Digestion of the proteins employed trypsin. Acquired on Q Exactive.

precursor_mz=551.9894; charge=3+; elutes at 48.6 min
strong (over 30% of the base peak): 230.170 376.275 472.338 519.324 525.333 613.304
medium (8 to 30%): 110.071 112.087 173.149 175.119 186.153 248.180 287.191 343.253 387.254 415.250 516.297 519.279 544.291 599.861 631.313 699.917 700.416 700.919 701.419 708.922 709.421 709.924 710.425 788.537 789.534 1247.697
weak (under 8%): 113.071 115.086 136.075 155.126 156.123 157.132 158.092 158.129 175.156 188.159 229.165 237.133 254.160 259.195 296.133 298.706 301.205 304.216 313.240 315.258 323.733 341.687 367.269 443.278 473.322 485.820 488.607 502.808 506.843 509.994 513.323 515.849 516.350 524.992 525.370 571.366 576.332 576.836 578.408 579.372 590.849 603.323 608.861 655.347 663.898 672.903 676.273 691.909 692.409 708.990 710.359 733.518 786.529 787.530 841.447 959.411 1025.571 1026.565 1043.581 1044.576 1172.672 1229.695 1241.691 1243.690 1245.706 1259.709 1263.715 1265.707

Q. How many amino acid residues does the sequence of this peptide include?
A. Length: 8 residues.

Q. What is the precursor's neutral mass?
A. The calculation (m/z − 1.00728) × 3 returns 1652.946 Da.

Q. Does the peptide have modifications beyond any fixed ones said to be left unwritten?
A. Yes. What should be reported: a TMT 6/10/11-plex tag on the N-terminus, phosphorylation on S4, a TMT 6/10/11-plex tag on K7 and a TMT 6/10/11-plex tag on K8.

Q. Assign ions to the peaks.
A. 376.275 = y1, 367.269 = y2++, 472.338 = y4++, 287.191 = b1, 415.250 = b2, 544.291 = b3, 506.843 = y5-H3PO4++, 571.366 = y6-H3PO4++, 710.359 = b5-H3PO4, 259.195 = a1, 387.254 = a2, 516.297 = a3, 519.324 = p-H3PO4+++, 230.170 = cleaved tag

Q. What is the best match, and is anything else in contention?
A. (tmt)-GQES(ph)PLK(tmt)K(tmt)
Probability correct: 99%

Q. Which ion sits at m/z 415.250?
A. The m/z 415.250 peak is b2, meaning the first 2 residues (GQ), charge 1+.